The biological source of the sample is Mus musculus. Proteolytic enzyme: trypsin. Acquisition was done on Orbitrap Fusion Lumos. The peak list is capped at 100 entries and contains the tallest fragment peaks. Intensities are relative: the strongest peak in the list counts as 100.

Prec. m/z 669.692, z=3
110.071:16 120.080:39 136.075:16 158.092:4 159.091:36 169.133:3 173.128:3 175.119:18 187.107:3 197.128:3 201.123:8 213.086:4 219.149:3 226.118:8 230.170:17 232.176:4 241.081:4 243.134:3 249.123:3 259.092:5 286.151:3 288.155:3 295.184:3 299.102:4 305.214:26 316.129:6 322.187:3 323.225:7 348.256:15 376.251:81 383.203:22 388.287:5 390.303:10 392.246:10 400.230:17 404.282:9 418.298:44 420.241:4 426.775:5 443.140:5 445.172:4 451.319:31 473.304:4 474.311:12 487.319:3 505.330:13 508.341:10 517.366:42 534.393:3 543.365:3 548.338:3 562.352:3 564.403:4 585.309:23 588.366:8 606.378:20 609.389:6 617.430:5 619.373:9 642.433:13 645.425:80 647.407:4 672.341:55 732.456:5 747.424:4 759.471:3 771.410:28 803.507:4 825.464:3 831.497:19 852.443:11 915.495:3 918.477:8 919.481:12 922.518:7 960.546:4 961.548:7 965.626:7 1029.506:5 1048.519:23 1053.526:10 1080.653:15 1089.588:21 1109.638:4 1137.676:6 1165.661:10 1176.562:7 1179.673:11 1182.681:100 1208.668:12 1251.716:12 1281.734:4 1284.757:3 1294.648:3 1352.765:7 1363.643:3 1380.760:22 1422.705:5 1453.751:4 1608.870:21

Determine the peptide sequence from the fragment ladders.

The 3+ precursor at m/z 669.692 corresponds to a neutral mass of 2006.054 Da.

y series, reading in from the C-terminus, initial value water plus a proton (19.018):
y1 175.119: +156.101 = R
y3 400.230: +225.111 = a gap that could be P + Q
y5 585.309: +185.079 = a gap that could be A + N, or G + Q
y6 672.341: +87.032 = S
y7 771.410: +99.069 = V
y8 918.477: +147.067 = F
y10 1176.562: +258.085 = a gap consistent with E + E
Step from the last y ion to MH+: 830.50 = a gap, not read here

b series (read from the N-terminus; start 1.007, a proton):
b1 418.298: +417.291 = L/I with the terminal +304.21
b2 517.366: +99.068 = V
b3 645.425: +128.059 = Q
b4 831.497: +186.072 = W
b5 960.546: +129.049 = E
b6 1089.588: +129.042 = E

Putting the steps together: (tmtpro)-LVQWEEFVS<gap 185.079><gap 225.111>R. This is not a full sequence. Each L may be isoleucine.

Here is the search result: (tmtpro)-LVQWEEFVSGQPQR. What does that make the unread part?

185.079: GQ, 185.080 by calculation
225.111: PQ, 225.111 by calculation
Its calculated mass is 2006.055 Da, and the precursor gives 2006.054.

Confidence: 0.99
Assigned peaks: {"175.119": "y1", "400.230": "y3", "585.309": "y5", "672.341": "y6", "771.410": "y7", "918.477": "y8", "1176.562": "y10", "418.298": "b1", "517.366": "b2", "645.425": "b3", "831.497": "b4", "960.546": "b5", "1089.588": "b6", "158.092": "y1-17", "286.151": "y2-17", "383.203": "y3-17", "1029.506": "y9-18", "390.303": "a1", "617.430": "a3", "803.507": "a4", "445.172": "internal WEE", "120.080": "imm. F", "159.091": "imm. W", "305.214": "whole tag"}